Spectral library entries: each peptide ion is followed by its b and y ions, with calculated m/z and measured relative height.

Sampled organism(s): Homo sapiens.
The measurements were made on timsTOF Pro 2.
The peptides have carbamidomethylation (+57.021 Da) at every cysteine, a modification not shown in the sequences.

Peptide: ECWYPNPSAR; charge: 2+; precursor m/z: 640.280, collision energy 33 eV
290.081  32 <b2>
430.241  20 <y4>
476.160  36 <b3>
544.284  48 <y5>
641.337  100 <y6>
804.400  11 <y7>
850.319  20 <b6>
990.479  9 <y8>

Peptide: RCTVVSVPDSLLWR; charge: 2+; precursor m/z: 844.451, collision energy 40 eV
317.139  100 <b2>
418.187  94 <b3>
616.324  69 <b5>
674.398  91 <y5>
802.424  46 <b7>
886.478  24 <y7>
1014.504  19 <b9>
1101.536  85 <b10>
1531.794  19 <y13>

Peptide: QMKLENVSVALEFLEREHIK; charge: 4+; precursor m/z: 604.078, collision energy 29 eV
260.197  37 <y2>
315.668  40 <b5^2>
397.256  49 <y3>
422.223  41 <b7^2>
465.739  51 <b8^2>
536.301  47 <y8^2>
600.822  30 <y9^2>
630.328  43 <b5>
657.364  17 <y10^2>
682.399  25 <y5>
692.883  100 <y11^2>
742.417  17 <y12^2>
744.371  49 <b6>
745.390  40 <b13^2>
785.933  54 <y13^2>
811.442  35 <y6>
843.439  11 <b7>
866.453  16 <b15^2>
924.526  39 <y7>
1009.025  19 <b17^2>
1013.552  51 <y17^2>
1071.595  10 <y8>
1200.637  9 <y9>
1384.758  39 <y11>